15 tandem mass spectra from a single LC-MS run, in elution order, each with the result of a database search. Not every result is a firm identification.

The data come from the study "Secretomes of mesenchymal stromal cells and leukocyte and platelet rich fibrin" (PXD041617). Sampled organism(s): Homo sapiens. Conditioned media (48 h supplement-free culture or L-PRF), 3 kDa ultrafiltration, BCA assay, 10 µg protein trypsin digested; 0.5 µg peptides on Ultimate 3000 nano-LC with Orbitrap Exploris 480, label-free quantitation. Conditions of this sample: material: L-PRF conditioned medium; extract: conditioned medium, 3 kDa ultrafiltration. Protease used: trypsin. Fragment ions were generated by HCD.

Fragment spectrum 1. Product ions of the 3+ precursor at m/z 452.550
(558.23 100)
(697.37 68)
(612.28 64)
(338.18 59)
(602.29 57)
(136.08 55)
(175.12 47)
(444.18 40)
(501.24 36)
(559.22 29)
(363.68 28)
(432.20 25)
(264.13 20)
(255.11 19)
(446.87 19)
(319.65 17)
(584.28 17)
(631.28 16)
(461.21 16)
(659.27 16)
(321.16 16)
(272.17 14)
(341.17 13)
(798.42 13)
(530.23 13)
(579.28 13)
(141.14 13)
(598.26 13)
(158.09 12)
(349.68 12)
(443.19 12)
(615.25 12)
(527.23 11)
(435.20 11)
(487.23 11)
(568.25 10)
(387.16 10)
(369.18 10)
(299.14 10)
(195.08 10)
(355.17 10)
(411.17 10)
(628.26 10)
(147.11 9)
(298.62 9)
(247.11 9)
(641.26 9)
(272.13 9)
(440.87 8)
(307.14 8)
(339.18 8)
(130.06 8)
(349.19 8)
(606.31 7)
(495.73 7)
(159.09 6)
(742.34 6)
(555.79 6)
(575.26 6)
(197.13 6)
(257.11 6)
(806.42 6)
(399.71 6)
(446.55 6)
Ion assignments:
175.12 y1 +R
338.18 y2 +Y
501.24 y3 +Y
584.28 y4 +T[-18.0106]
697.37 y5 +L
349.19 y5 2+
798.42 y6 +T
399.71 y6 2+
272.13 b2 +DR
387.16 b3 +D
444.18 b4 +G
558.23 b5 +N
659.27 b6 +T
158.09 y1-NH3
321.16 y2-NH3
255.11 b2-NH3
641.26 b6-H2O
530.23 a5
631.28 a6
446.55 precursor-H2O 3+
446.87 precursor-NH3 3+
197.13 int LT[-18.0106]
247.11 int T[-18.0106]Y
136.08 immonium Y
Call: DRDGNTLT[-18.0106]YYR
ID confidence: medium

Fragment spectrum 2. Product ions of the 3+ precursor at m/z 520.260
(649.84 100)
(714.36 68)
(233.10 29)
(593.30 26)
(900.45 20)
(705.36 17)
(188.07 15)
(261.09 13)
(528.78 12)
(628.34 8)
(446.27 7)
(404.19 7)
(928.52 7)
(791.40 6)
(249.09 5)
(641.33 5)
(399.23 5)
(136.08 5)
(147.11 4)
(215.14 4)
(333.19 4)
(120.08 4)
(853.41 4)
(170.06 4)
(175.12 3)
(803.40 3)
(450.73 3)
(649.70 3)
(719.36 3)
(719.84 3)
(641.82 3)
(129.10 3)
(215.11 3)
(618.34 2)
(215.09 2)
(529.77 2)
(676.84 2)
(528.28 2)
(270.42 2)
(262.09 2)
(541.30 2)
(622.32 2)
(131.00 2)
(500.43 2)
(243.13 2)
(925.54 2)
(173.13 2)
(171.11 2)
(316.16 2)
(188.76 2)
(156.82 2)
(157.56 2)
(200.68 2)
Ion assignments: none made
Call: not identified

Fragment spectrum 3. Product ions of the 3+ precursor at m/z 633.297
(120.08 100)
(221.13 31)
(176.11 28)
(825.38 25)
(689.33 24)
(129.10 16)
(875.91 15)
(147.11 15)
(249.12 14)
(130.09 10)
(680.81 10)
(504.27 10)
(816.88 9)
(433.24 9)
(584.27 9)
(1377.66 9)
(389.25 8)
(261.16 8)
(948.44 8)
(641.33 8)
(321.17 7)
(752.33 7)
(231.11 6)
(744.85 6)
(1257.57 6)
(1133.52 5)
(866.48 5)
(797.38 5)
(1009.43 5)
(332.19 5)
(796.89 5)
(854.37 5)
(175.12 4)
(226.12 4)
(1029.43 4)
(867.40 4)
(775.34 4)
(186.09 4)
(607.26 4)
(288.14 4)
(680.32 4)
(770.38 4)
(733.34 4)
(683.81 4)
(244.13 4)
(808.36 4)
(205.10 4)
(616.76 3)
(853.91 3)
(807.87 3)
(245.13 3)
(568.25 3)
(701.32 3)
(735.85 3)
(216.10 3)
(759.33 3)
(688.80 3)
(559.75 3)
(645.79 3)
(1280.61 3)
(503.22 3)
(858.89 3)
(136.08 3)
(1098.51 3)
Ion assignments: none made
Call: unknown

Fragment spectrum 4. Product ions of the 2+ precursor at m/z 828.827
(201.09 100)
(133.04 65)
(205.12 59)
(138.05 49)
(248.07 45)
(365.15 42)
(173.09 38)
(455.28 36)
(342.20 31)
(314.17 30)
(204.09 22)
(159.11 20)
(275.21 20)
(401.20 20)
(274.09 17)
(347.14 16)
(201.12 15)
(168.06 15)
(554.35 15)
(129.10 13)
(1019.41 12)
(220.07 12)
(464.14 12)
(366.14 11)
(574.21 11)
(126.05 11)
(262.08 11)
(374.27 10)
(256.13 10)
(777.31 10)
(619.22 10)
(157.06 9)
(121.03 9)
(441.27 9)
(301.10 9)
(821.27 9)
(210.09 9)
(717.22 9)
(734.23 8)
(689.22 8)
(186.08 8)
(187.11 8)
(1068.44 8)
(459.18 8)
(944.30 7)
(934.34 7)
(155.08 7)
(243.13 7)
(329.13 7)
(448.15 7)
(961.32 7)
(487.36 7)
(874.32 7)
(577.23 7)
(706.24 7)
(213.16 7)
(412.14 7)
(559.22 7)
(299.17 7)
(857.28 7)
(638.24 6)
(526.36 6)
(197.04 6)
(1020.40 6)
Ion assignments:
205.12 y2 +SV
365.15 y3 +C[+57.0215]
201.09 b2 +AE
314.17 b3 +I
401.20 b4 +S
777.31 b7 +C[+57.0215]TD
1019.41 b9 +NQ
187.11 y2-H2O
347.14 y3-H2O
874.32 b8-NH3
173.09 a2
459.18 int TDNQ
464.14 int SC[+57.0215]TD
133.04 immonium C(cam)
Call: AEISC[+57.0215]TDNQDGTC[+57.0215]SV
ID confidence: high
Protein: Filamin-A (FLNA, P21333) | Protein's organism: Homo sapiens | Specificity: one end was not made by the enzyme

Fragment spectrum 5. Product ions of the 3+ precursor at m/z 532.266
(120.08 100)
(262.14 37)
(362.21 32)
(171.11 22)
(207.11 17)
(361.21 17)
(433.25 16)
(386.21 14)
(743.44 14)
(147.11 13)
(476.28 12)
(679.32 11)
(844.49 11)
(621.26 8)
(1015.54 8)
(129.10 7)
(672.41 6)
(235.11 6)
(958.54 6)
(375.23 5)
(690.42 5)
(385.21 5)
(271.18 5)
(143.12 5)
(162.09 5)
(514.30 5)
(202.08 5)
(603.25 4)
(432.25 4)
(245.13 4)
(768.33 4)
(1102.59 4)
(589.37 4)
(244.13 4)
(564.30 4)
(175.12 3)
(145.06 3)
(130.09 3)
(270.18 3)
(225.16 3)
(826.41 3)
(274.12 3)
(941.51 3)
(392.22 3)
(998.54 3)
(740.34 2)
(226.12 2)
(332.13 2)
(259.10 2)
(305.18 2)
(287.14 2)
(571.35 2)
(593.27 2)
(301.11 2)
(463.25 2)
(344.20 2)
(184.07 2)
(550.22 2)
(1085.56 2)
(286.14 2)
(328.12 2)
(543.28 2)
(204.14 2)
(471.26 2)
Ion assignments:
175.12 y1 +R
375.23 y3 +IS
476.28 y4 +T
589.37 y5 +L
672.41 y6 +T[-18.0106]
743.44 y7 +A
844.49 y8 +T
958.54 y9 +N
1015.54 y10 +G
1102.59 y11 +S
235.11 b2 +FS
571.35 y5-H2O
941.51 y9-NH3
1085.56 y11-NH3
543.28 y11-NH3 2+
274.12 b3-H2O
207.11 a2
145.06 int SG
184.07 int SN-H2O
202.08 int SN
259.10 int GSN
120.08 immonium F
Call: FSGSNSGNTAT[-18.0106]LTISR
ID confidence: medium

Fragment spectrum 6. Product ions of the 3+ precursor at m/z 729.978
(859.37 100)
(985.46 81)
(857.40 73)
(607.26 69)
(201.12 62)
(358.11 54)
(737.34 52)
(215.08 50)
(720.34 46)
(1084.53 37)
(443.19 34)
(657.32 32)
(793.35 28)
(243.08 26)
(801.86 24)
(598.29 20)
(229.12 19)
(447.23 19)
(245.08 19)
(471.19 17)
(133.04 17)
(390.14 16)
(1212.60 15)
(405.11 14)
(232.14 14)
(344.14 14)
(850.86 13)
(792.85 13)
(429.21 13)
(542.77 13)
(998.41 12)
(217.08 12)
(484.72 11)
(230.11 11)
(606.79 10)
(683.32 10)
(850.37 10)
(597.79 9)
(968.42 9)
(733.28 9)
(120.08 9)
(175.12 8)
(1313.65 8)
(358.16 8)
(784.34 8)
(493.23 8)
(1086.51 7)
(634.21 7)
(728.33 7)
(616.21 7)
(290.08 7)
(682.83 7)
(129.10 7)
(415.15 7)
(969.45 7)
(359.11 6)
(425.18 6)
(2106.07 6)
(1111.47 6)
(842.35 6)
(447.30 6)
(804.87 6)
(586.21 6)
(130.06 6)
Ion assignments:
175.12 y1 +R
232.14 y2 +G
447.23 y4 +SQ
607.26 y5 +C[+57.0215]
720.34 y6 +L
857.40 y7 +H
429.21 y7 2+
985.46 y8 +Q
493.23 y8 2+
1084.53 y9 +V
542.77 y9 2+
1212.60 y10 +Q
606.79 y10 2+
1313.65 y11 +T
657.32 y11 2+
737.34 y12 2+ +C[+57.0215]
801.86 y13 2+ +E
859.37 y14 2+ +D
243.08 b2 +C[+39.9949]V
358.11 b3 +D
471.19 b4 +I
586.21 b5 +D
968.42 y8-NH3
484.72 y8-NH3 2+
597.79 y10-H2O 2+
598.29 y10-NH3 2+
728.33 y12-H2O 2+
792.85 y13-H2O 2+
793.35 y13-NH3 2+
850.37 y14-H2O 2+
850.86 y14-NH3 2+
998.41 b17-H2O 2+
215.08 a2
443.19 a4
201.12 int DI-CO
217.08 int DE-CO
229.12 int DI
230.11 int TQ
245.08 int DE
290.08 int EC[+57.0215]
344.14 int DID
358.16 int IDE
390.14 int C[+57.0215]TQ
405.11 int DEC[+57.0215]
133.04 immonium C(cam)
Call: C[+39.9949]VDIDEC[+57.0215]TQVQHLC[+57.0215]SQGR
ID confidence: medium

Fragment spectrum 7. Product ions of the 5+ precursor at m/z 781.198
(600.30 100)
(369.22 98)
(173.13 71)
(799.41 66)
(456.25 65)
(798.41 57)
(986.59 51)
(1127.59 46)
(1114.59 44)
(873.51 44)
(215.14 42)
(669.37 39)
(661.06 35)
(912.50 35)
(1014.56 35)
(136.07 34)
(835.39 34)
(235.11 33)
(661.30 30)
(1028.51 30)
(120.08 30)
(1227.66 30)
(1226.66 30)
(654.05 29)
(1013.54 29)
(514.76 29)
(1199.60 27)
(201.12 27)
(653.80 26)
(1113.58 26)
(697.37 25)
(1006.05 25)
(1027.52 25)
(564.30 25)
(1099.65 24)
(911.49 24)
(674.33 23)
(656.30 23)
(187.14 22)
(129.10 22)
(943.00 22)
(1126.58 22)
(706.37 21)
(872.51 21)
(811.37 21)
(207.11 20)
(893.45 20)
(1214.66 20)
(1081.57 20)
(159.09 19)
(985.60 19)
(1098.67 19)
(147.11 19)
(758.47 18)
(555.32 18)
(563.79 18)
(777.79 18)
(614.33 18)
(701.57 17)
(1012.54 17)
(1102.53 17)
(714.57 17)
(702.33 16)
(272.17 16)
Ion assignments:
147.11 y1 +K
758.47 y8
872.51 y9 +N
985.60 y10 +L
235.11 b2 +SF
811.37 b21 3+
129.10 y1-H2O
893.45 b8-CH4SO
207.11 a2
120.08 immonium F
136.07 immonium Y
873.51 y9 isotope
986.59 y10 isotope
Call: SFVHLEPM[+15.9949]SHELPC[+57.0215]GHTQTVQAHYILNGGTLLGLK via the M+1 peak
ID confidence: low
Not ruled out: SFVHLEPM[+15.9949]SHELPC[+57.0215]GHTQTVQAHYILN[+0.9840]GGTLLGLK (very low)

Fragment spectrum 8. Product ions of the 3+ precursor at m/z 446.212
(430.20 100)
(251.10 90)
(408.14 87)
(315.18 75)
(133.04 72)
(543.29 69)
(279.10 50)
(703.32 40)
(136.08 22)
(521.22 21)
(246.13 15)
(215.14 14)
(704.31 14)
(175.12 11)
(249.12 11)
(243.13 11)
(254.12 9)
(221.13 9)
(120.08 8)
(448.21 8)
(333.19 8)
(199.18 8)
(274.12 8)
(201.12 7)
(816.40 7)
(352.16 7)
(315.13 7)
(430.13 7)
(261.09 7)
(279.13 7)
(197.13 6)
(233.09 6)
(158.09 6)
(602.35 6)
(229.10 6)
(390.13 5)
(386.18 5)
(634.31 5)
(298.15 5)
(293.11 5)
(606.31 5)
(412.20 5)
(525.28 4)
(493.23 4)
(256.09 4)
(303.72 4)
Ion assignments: none made
Call: unknown

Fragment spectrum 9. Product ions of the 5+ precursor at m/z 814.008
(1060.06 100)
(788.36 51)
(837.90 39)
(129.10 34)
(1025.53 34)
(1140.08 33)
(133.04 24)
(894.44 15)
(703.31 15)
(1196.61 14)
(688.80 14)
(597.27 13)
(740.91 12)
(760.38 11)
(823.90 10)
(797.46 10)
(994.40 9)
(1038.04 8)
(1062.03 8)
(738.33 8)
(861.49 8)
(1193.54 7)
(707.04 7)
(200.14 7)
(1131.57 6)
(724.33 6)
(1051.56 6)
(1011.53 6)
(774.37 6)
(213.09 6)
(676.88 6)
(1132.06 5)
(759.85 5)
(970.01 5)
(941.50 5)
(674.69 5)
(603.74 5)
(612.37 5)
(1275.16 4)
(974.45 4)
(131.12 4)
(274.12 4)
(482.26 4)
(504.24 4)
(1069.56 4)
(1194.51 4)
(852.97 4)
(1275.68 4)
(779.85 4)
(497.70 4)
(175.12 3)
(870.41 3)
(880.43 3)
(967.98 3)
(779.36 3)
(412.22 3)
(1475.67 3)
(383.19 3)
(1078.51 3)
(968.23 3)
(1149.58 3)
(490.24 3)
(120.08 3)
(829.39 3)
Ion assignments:
175.12 y1 +R
612.37 y10 2+
676.88 y11 2+ +E
740.91 y12 2+ +Q
797.46 y13 2+ +L
861.49 y14 2+ +Q
941.50 y15 2+ +C[+57.0215]
970.01 y16 2+ +G
1011.53 y17 2+ +T[-18.0106]
674.69 y17 3+
1060.06 y18 2+ +P
707.04 y18 3+
1140.08 y19 2+ +C[+57.0215]
760.38 y19 3+
1196.61 y20 2+ +L
200.14 b2 +KA
412.22 b4 +PD
870.41 b9
504.24 b10 2+ +H
1078.51 b11 +A
1193.54 b12 +D
597.27 b12 2+
703.31 b14 2+ +PD
759.85 b15 2+ +L
788.36 b16 2+ +G
837.90 b17 2+ +V
894.44 b18 2+ +L
974.45 b19 2+ +C[+57.0215]
852.97 y14-NH3 2+
1051.56 y18-NH3 2+
1131.57 y19-NH3 2+
779.36 b16-H2O 2+
779.85 b16-NH3 2+
829.39 b17-NH3 2+
213.09 int PD
274.12 int C[+57.0215]L
383.19 int PDLG
482.26 int PDLGV
133.04 immonium C(cam)
Call: KAPDAGGC[+57.0215]LHADPDLGVLC[+57.0215]PT[-18.0106]GC[+57.0215]QLQEALLQQERPIR
ID confidence: fairly high
Protein: Fibrinogen beta chain (FGB, P02675) | Protein's organism: Homo sapiens

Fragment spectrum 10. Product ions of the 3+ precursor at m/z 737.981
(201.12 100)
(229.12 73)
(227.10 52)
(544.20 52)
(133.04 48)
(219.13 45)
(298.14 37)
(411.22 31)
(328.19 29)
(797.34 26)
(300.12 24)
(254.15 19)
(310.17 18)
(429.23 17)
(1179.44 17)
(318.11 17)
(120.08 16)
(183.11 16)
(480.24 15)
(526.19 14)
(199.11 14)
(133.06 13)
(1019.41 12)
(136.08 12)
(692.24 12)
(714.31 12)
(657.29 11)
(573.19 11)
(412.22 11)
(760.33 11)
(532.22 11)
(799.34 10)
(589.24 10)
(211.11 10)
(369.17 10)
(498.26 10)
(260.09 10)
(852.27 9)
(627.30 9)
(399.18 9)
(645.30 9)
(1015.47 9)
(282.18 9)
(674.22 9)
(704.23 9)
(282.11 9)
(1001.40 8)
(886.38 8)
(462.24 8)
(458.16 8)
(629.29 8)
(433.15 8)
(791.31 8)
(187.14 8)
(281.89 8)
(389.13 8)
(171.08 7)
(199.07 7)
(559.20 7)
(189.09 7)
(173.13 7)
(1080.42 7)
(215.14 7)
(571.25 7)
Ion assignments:
219.13 y2 +LS
229.12 b2 +EV
328.19 b3 +V
429.23 b4 +T
645.30 b6 +SE
760.33 b7 +D
1019.41 b10 +GSD
1179.44 b11 +C[+57.0215]
1015.47 y10-H2O
211.11 b2-H2O
310.17 b3-H2O
411.22 b4-H2O
498.26 b5-H2O
627.30 b6-H2O
799.34 b8-H2O
886.38 b9-H2O
1001.40 b10-H2O
201.12 a2
260.09 int DGS
298.14 int PEA
318.11 int AMD
389.13 int SEDG
433.15 int TSED
544.20 int PEAMD
657.29 int PEAMDL
133.04 immonium C(cam)
Call: EVVTSEDGSDC[+57.0215]PEAMDLGTLS
ID confidence: fairly high
Protein: Fibrinogen alpha chain (FGA, P02671) | Protein's organism: Homo sapiens | Specificity: one end was not made by the enzyme

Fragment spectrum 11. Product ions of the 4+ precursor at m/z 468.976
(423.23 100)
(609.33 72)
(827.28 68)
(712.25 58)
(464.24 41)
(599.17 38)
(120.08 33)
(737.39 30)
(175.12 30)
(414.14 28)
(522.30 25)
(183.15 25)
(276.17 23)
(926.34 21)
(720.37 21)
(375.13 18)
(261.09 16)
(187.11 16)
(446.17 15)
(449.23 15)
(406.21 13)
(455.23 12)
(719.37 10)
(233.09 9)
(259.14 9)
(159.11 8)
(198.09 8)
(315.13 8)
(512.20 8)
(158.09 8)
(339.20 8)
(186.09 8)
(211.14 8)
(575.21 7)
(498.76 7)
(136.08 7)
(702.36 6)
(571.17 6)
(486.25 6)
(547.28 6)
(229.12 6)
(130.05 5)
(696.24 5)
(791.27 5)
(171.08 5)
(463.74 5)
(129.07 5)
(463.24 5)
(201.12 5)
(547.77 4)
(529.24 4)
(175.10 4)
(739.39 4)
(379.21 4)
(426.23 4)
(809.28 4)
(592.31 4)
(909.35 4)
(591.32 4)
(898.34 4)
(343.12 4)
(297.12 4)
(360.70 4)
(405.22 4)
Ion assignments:
175.12 y1 +R
276.17 y2 +T
423.23 y3 +F
522.30 y4 +V
609.33 y5 +S
737.39 y6 +Q
261.09 b2 +ME
375.13 b3 +N
446.17 b4 +A
599.17 b5 +E[+23.9581]
712.25 b6 +L
827.28 b7 +D
926.34 b8 +V
158.09 y1-NH3
259.14 y2-NH3
405.22 y3-H2O
406.21 y3-NH3
591.32 y5-H2O
592.31 y5-NH3
719.37 y6-H2O
720.37 y6-NH3
809.28 b7-H2O
233.09 a2
571.17 a5
159.11 int SV-CO
183.15 int PI-CO
186.09 int NA
187.11 int SV
201.12 int LD-CO
211.14 int PI
229.12 int LD
339.20 int PIQ
120.08 immonium F
Call: MENAELDVPIQSVFTR with an aluminium ion in place of three protons (+23.958 Da) (unlocalised)
ID confidence: fairly high
Protein: Thrombospondin-1 (THBS1, P07996) | Protein's organism: Homo sapiens

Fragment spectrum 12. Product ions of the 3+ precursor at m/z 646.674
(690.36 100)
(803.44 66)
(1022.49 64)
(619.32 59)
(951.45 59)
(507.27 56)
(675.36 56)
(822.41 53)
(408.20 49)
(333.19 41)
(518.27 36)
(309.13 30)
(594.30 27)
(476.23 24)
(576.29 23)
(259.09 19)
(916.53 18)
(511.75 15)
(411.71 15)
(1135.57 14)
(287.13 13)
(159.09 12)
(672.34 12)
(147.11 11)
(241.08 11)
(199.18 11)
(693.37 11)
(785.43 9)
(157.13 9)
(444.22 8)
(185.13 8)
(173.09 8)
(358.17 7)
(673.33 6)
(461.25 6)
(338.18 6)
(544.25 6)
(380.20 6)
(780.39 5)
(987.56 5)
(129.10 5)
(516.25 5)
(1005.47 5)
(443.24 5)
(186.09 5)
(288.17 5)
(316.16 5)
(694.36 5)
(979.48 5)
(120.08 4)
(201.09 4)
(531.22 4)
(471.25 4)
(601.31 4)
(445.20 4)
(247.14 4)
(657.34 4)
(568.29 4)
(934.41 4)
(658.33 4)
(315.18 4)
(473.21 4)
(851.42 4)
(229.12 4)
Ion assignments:
147.11 y1 +K
333.19 y2 +W
461.25 y3 +Q
518.27 y4 +G
619.32 y5 +T
690.36 y6 +A
803.44 y7 +L
916.53 y8 +L
987.56 y9 +A
309.13 b2 +[+43.0058]-QH
408.20 b3 +V
507.27 b4 +V
594.30 b5 +S
693.37 b6 +V
822.41 b7 +E
411.71 b7 2+
951.45 b8 +E
476.23 b8 2+
1022.49 b9 +A
511.75 b9 2+
1135.57 b10 +L
568.29 b10 2+
129.10 y1-H2O
315.18 y2-H2O
443.24 y3-H2O
444.22 y3-NH3
601.31 y5-H2O
672.34 y6-H2O
673.33 y6-NH3
785.43 y7-H2O
576.29 b5-H2O
675.36 b6-H2O
338.18 b6-H2O 2+
1005.47 b9-NH3
380.20 a3
157.13 int AL-CO
173.09 int AT
185.13 int AL
186.09 int GQ
201.09 int EA
229.12 int VE
241.08 int EE-H2O
259.09 int EE
287.13 int TGQ
358.17 int ATGQ
473.21 int TGQW
159.09 immonium W
Call: [+43.0058]-QHVVSVEEALLATGQWK
ID confidence: fairly high
Protein: Thrombospondin-1 (THBS1, P07996) | Protein's organism: Homo sapiens

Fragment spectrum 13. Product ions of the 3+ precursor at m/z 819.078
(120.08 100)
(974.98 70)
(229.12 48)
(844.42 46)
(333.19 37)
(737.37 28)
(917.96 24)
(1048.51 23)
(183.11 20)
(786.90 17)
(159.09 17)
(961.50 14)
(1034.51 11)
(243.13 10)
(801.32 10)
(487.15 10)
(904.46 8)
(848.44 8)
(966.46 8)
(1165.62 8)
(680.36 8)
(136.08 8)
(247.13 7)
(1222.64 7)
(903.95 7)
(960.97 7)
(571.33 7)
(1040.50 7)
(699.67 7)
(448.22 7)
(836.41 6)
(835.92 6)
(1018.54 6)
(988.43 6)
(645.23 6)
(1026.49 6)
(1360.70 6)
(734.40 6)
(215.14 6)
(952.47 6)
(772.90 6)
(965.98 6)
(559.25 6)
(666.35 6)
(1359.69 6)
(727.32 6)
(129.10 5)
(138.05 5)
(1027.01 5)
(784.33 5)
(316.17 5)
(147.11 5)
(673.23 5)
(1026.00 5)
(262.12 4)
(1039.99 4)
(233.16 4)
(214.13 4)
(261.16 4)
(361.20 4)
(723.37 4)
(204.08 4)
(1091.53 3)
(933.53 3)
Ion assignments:
247.13 y2 +EV
214.13 b2 +GR
361.20 b3 +F
571.33 b5 +PL
734.40 b6 +Y
848.44 b7 +N
1018.54 b9 +LG
1165.62 b10 +F
1222.64 b11 +G
1359.69 b12 +H
680.36 b12 2+
737.37 b13 2+ +N
786.90 b14 2+ +V
844.42 b15 2+ +D
917.96 b16 2+ +F
974.98 b17 2+ +N
1048.51 b18 2+ +F
229.12 y2-H2O
835.92 b15-NH3 2+
965.98 b17-H2O 2+
966.46 b17-NH3 2+
1039.99 b18-NH3 2+
215.14 int LE-CO
233.16 int FL-CO
243.13 int LE
261.16 int FL
262.12 int FN
448.22 int YNLG
120.08 immonium F
136.08 immonium Y
1040.50 b18-NH3 2+ isotope
1360.70 b12 isotope
Call: GRFPLYNLGFGHNVDFNFLEV
ID confidence: high
Protein: Inter-alpha-trypsin inhibitor heavy chain H1 (ITIH1, P19827) | Protein's organism: Homo sapiens | Specificity: one end was not made by the enzyme

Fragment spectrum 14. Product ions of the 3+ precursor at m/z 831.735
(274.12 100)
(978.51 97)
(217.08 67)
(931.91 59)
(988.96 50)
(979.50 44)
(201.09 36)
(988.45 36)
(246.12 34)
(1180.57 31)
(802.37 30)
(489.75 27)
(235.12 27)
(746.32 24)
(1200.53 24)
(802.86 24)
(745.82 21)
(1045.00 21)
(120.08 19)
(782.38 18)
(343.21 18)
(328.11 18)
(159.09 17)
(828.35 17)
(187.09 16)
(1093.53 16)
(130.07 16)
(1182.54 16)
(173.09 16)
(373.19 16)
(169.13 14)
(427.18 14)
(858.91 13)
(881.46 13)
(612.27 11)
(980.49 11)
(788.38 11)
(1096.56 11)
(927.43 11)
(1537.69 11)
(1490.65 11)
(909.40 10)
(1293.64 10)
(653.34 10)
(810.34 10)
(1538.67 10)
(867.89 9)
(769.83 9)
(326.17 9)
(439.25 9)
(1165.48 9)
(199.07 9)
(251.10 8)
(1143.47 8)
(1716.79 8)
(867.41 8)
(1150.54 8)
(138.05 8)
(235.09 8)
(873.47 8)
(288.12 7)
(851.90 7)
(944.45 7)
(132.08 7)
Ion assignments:
235.09 y2 +ES
782.38 y7
881.46 y8 +V
978.51 y9 +P
1093.53 y10 +D
1180.57 y11 +S
1293.64 y12 +L
274.12 b2 +SW
373.19 b3 +V
1200.53 b10
931.91 b16 2+
988.45 b17 2+ +L
1045.00 b18 2+ +L
217.08 y2-H2O
288.12 y3-H2O
246.12 a2
173.09 int AE-CO
201.09 int AE
235.12 int PH
120.08 immonium F
159.09 immonium W
988.96 b17 2+ isotope
Call: SWVPHTFESELSDPVELLVAES with a sodium ion in place of a proton (+21.982 Da); the site is not settled
ID confidence: fairly high
Protein: Alpha-1B-glycoprotein (A1BG, P04217) | Protein's organism: Homo sapiens

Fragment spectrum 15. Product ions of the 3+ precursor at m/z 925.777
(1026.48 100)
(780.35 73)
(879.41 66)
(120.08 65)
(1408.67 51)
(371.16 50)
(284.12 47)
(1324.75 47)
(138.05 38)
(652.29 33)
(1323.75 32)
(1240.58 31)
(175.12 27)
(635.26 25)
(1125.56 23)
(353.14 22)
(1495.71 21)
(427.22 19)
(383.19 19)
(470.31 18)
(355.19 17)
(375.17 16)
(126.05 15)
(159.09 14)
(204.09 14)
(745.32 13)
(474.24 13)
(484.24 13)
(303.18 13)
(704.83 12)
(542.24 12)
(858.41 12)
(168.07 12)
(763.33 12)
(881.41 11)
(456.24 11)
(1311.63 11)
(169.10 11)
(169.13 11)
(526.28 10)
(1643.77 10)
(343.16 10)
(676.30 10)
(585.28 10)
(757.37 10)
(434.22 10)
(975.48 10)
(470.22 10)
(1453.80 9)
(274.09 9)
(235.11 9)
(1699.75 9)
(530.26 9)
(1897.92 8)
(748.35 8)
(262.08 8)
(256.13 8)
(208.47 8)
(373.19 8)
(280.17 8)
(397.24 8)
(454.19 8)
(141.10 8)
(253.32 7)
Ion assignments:
175.12 y1 +R
303.18 y2 +Q
434.22 y3 +M
652.29 y4 +W[+31.9898]
780.35 y5 +Q
879.41 y6 +V
1026.48 y7 +F
1125.56 y8 +V
1240.58 y9 +D
1311.63 y10 +A
1408.67 y11 +P
704.83 y11 2+
1495.71 y12 +S
748.35 y12 2+
763.33 b7
975.48 b9 +LV
635.26 y4-NH3
371.16 b4-H2O
484.24 b5-H2O
585.28 b6-H2O
745.32 b7-H2O
858.41 b8-H2O
141.10 int PA-CO
169.10 int PA
235.11 int FS
256.13 int SPA
262.08 int TC[+57.0215]
284.12 int PAD
373.19 int C[+57.0215]LV
375.17 int ITC[+57.0215]
383.19 int PADV
530.26 int PADVF
120.08 immonium F
159.09 immonium W
Call: ESATITC[+57.0215]LVTGFSPADVFVQW[+31.9898]MQR
ID confidence: fairly high